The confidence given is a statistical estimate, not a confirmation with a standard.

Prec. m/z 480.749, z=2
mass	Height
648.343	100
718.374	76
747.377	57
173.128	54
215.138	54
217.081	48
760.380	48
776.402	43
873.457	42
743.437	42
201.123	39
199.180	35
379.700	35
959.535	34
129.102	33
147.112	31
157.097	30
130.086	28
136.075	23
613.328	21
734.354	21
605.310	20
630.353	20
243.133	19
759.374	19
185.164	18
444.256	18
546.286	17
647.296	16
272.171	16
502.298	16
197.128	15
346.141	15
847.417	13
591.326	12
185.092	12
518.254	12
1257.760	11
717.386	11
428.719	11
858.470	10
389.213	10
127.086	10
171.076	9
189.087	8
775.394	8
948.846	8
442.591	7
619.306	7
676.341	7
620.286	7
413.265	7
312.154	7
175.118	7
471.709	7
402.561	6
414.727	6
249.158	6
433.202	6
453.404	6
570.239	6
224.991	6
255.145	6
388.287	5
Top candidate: SPQGFATPR 99%
Mods: none
Monoisotopic mass: 959.4825 Da
Share of listed intensity explained: 26%
Backbone bonds with an ion: 7 of 8
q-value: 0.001
Precursor neutral mass: 959.483 Da
Matched peaks: 175.118 = y1; 272.171 = y2; 444.256 = y4; 591.326 = y5; 648.343 = y6; 776.402 = y7; 873.457 = y8; 185.092 = b2; 255.145 = y2-NH3; 759.374 = y7-NH3; 379.700 = y7-H2O^2; 428.719 = y8-NH3^2; 157.097 = a2

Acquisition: Origin (species): Arabidopsis thaliana. Sample details: strain: Col-0; extract: anti-YFP co-immunoprecipitate. The digest was prepared with trypsin. The spectra were recorded on Q Exactive. These are deconvoluted peaks, so an ion of higher charge, the precursor included, can appear at its 1+ m/z.